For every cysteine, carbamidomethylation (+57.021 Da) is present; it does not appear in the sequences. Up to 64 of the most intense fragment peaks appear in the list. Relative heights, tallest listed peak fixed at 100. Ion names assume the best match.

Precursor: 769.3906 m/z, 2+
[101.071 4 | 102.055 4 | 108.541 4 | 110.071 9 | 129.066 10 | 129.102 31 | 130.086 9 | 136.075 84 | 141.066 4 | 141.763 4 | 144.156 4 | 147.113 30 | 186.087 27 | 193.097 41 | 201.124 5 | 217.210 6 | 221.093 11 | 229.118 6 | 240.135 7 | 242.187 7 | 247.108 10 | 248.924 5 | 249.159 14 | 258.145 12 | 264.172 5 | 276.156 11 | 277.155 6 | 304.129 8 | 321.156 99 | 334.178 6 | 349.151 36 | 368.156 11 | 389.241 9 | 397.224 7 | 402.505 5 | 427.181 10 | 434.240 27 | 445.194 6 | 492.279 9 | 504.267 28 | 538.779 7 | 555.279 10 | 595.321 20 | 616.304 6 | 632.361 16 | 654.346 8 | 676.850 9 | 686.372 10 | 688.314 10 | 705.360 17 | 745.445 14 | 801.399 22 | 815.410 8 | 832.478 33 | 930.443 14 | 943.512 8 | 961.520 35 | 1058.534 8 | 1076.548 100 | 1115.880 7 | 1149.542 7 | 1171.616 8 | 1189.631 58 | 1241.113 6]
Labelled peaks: 147.113 = y1 +K, 276.156 = y2 +E, 389.241 = y3 +L, 504.267 = y4 +D, 632.361 = y5 +K, 745.445 = y6 +L, 832.478 = y7 +S, 961.520 = y8 +E, 1076.548 = y9 +D, 538.779 = y9 2+, 1189.631 = y10 +I, 595.321 = y10 2+, 676.850 = y11 2+ +Y, 705.360 = y12 2+ +G, 129.066 = b2 +GA, 186.087 = b3 +G, 349.151 = b4 +Y, 1149.542 = b11, 129.102 = y1-H2O, 130.086 = y1-NH3, 258.145 = y2-H2O, 943.512 = y8-H2O, 1058.534 = y9-H2O, 1171.616 = y10-H2O, 101.071 = a2, 321.156 = a4, 193.097 = int GY-CO, 201.124 = int SL, 221.093 = int GY, 229.118 = int ID, 242.187 = int LK, 249.159 = int YI-CO, 277.155 = int YI, 334.178 = int GYI, 445.194 = int IDES, 102.055 = imm. E, 136.075 = imm. Y
Putative peptide: GAGYIDESLKDLEK
Chance of being right: 99%
Runners-up: nothing close
Mass error: -0.3 ppm
Intensity explained: 78%
Protein match: Formate acetyltransferase (pflB, A0A2D3LN74)

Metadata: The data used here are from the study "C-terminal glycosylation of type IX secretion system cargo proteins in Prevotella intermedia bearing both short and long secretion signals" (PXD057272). Taxon: Prevotella intermedia ATCC 25611 = DSM 20706. Conditions of this sample: strain: ATCC 25611; medium: brain-heart infusion and tryptic soy broth with hemin, vitamin K and cysteine; time: 24 h growth. Proteolytic enzyme: trypsin. MS used: Orbitrap Fusion Lumos.